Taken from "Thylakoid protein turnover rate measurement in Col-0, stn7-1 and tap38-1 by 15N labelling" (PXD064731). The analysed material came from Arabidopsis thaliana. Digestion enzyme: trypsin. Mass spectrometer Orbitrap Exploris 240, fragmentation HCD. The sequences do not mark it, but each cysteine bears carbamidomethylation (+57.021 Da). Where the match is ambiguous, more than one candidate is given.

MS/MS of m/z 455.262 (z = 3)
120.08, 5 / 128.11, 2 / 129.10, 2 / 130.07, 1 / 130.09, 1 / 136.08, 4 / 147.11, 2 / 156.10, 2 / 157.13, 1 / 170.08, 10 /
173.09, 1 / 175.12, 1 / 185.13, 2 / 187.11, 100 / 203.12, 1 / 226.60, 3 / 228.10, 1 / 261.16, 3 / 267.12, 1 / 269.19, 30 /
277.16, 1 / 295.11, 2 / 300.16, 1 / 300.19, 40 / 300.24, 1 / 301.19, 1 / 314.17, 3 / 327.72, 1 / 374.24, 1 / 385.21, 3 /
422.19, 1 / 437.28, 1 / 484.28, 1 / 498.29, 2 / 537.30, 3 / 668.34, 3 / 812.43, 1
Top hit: AELALVVMYLNK
Reliability: fairly high, 90%
Modifications: none
Elemental formula: C63H106N14O17S
Theoretical neutral mass: 1362.7581 Da
Observed mass: 1362.764 Da
Stretches of unproven order: A1-L3
Explained peaks: 129.10 (y1-H2O) | 130.09 (y1-NH3) | 136.08 (imm(Y)) | 147.11 (y1) | 173.09 (a2) | 261.16 (y2) | 314.17 (b3) | 374.24 (y3) | 385.21 (b4) | 498.29 (b5) | 537.30 (y4) | 668.34 (y5)